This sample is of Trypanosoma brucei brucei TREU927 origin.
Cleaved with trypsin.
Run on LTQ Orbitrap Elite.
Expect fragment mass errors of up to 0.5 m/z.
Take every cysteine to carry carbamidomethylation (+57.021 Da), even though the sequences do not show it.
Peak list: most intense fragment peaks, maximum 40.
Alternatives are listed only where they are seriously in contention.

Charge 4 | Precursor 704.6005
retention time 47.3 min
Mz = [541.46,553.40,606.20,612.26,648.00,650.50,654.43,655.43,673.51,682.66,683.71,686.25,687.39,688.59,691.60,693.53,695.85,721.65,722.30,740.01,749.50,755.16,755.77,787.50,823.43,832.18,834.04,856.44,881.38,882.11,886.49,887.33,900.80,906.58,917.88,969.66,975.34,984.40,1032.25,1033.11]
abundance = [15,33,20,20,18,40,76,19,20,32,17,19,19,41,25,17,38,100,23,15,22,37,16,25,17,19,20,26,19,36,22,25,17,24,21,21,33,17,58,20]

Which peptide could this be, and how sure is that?
- VGMGVLKLDADKYEDQADNVTFGTTK [99%]

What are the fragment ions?
* 553.40 = y5
* 654.43 = y6
* 673.51 = y18^3
* 887.33 = y24^3
* 984.40 = b10
* 695.85 = b13^2
* 882.11 = b16^2
* 975.34 = b18^2
* 650.50 = b18^3
* 1032.25 = b19^2
* 688.59 = b19^3
* 721.65 = b20^3
* 755.16 = b21^3
* 655.43 = y6 M+1

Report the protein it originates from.
Uncharacterized protein (Tb11.47.0024, Q387C7), residues 741 to 766.

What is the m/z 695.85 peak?
For m/z 695.85, the assignment is b13^2: the first 13 residues (VGMGVLKLDADKY), charge 2+.

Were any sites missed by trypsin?
2 in total, after K7 and K12.